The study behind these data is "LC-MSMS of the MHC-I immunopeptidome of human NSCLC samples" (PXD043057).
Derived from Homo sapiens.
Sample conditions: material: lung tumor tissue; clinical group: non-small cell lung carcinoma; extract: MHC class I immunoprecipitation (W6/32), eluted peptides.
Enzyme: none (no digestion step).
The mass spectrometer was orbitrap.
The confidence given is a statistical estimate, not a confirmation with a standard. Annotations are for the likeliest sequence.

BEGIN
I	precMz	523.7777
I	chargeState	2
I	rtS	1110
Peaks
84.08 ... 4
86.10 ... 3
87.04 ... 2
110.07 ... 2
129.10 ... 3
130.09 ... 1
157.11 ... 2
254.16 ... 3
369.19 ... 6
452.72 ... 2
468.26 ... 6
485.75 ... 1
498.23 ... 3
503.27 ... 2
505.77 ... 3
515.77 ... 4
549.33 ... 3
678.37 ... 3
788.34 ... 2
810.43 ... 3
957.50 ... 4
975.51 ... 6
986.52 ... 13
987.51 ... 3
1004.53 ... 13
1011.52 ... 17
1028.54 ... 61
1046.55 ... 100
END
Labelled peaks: 254.16 = b2, 369.19 = b3, 498.23 = b4, 549.33 = y4, 678.37 = y5, 810.43 = b6, 957.50 = b7, 1046.55 = precursor
ID: RPDERRFA [90%]
Modifications: none | Calculated mass: 1045.5417 Da | Neutral mass: 1045.541 Da | Stretches of unproven order: R1-P2